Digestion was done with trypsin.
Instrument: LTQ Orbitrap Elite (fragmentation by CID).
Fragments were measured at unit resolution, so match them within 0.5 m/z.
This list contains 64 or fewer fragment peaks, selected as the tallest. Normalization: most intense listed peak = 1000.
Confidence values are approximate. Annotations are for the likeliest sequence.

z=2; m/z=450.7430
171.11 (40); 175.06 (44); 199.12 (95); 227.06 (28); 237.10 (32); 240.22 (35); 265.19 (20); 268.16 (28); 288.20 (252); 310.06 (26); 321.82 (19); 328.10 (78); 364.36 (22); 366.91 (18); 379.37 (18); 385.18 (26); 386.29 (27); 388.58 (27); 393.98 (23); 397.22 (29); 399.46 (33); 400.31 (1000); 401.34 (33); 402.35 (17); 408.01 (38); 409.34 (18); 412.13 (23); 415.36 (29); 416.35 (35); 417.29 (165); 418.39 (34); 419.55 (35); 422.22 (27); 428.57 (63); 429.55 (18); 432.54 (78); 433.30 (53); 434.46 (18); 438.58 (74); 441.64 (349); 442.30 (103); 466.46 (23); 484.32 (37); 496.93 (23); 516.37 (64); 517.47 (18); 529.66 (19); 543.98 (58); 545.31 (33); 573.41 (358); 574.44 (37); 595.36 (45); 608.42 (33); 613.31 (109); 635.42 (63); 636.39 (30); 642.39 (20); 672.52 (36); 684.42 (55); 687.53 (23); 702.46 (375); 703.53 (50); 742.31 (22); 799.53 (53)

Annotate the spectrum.
y1 at 175.06, y2 at 288.20, y3 at 417.29, y4 at 516.37, y5 at 573.41, y6 at 702.46, y7 at 799.53, y7(2+) at 400.31, b2 at 199.12, b3 at 328.10, b4 at 385.18, b5 at 484.32, b6 at 613.31, y6-H2O at 684.42, b6-H2O at 595.36, a2 at 171.11, precursor-H2O(2+) at 441.64, y3+i at 418.39, y4+i at 517.47, y5+i at 574.44, y6+i at 703.53

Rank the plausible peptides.
TPEGVELR, high

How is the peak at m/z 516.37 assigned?
m/z 516.37: y4, the last 4 residues (VELR), charge 1+.